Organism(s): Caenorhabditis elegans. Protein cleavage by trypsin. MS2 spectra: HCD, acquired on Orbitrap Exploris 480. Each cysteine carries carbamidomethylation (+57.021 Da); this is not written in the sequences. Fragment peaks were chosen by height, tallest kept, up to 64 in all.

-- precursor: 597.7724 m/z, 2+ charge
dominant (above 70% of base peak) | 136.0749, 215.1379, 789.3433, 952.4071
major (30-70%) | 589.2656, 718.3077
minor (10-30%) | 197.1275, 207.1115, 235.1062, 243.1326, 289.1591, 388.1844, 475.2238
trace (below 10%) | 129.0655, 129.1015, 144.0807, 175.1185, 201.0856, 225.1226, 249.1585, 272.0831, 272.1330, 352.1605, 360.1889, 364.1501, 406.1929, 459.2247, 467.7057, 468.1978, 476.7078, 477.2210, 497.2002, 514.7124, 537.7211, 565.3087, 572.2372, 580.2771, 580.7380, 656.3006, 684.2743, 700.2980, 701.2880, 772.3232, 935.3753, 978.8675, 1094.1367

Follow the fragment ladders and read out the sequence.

The precursor appears at m/z 597.7724 with charge 2+; its neutral mass is 1193.530 Da.

y series, read from the C-terminus, starting from water plus a proton (19.018):
y1 175.1185: +156.1007 = R
y2 289.1591: +114.0406 = N
y(n) 475.2238: +186.0647 = a mass that would fit W, or A + D, or E + G
y(n) 589.2656: +114.0418 = N
y(n) 718.3077: +129.0421 = E
y(n) 789.3433: +71.0356 = A
y(n) 952.4071: +163.0638 = Y
Last y ion to whole peptide (MH+): 242.13 = a mass that would fit E + L/I, or K + N

Beginning at a proton (1.007), read the b ions from the N-terminus:
b2 243.1326: +242.1253 = a mass that would fit E + L/I, or K + N
b3 406.1929: +163.0603 = Y

These steps get as far as <242.1253>YAEN<186.0647>NR, leaving the gaps open.

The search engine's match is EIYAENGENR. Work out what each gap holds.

- EI: calculated 242.127, observed 242.1253
- GE: calculated 186.064, observed 186.0647
Its calculated mass is 1193.531 Da, and the precursor gives 1193.530.

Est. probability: 99%
Marked peaks:
136.07,immonium Y
952.41,y8
215.14,a2
789.34,y7
718.31,y6
589.27,y5
243.13,b2
388.18,b3-H2O
475.22,y4
207.11,int YA-CO
235.11,int YA
289.16,y2
700.30,y6-H2O
772.32,y7-NH3
701.29,y6-NH3
175.12,y1
572.24,y5-NH3
364.15,int YAE
225.12,b2-H2O
201.09,int AE
476.71,y8^2
935.38,y8-NH3
406.19,b3
459.22,b4-H2O
272.13,y2-NH3
467.71,y8-H2O^2
468.20,y8-NH3^2